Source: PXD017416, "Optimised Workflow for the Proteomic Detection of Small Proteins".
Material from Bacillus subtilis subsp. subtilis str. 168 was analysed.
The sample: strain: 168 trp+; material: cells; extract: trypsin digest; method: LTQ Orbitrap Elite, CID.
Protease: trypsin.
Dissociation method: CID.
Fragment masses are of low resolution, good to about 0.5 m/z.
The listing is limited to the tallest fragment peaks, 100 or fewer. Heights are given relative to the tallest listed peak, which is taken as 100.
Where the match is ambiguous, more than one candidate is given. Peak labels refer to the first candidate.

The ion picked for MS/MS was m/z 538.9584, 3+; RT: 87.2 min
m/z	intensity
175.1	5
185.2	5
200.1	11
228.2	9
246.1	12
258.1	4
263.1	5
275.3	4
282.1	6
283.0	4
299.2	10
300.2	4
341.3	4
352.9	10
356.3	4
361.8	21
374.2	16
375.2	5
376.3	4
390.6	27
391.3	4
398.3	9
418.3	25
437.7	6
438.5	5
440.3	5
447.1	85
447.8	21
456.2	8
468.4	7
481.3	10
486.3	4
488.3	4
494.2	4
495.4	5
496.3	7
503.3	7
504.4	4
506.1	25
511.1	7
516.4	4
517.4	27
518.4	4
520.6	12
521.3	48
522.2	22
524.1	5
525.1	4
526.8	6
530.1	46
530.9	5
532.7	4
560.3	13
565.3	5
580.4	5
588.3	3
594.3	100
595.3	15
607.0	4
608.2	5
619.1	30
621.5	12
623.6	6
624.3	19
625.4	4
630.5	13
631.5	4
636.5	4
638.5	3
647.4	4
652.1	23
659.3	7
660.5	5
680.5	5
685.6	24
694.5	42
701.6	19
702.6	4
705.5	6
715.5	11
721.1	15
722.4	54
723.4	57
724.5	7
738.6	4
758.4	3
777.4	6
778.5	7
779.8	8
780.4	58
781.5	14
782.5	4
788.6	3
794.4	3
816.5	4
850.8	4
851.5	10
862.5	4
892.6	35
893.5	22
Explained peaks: 175.1 [y1 +R] | 246.1 [y2 +A] | 374.2 [y3 +Q] | 594.3 [y5 +GY] | 722.4 [y6 +Q] | 361.8 [y6^2] | 418.3 [y7^2 +L] | 892.6 [y8 +G] | 496.3 [y9^2 +V] | 580.4 [y11^2 +PA] | 694.5 [y13^2 +ID] | 228.2 [b2 +[Carbamidomethyl]-AV] | 341.3 [b3 +I] | 456.2 [b4 +D] | 624.3 [b6 +PA] | 723.4 [b7 +V] | 780.4 [b8 +G] | 390.6 [b8^2] | 621.5 [b12^2] | 721.1 [b14^2 +QA] | 356.3 [y3-18] | 200.1 [a2] | 447.1 [y8^2 or b9^2] | 685.6 [b13^2 or y13-18^2] | 375.2 [y3 iso1] | 595.3 [y5 iso1] | 625.4 [b6 iso1] | 724.5 [b7 iso1] | 781.5 [b8 iso1]
Proposed sequence: [Carbamidomethyl]-AVIDPAVGLQGYQAR (65%)
Observed mass: 1613.853 Da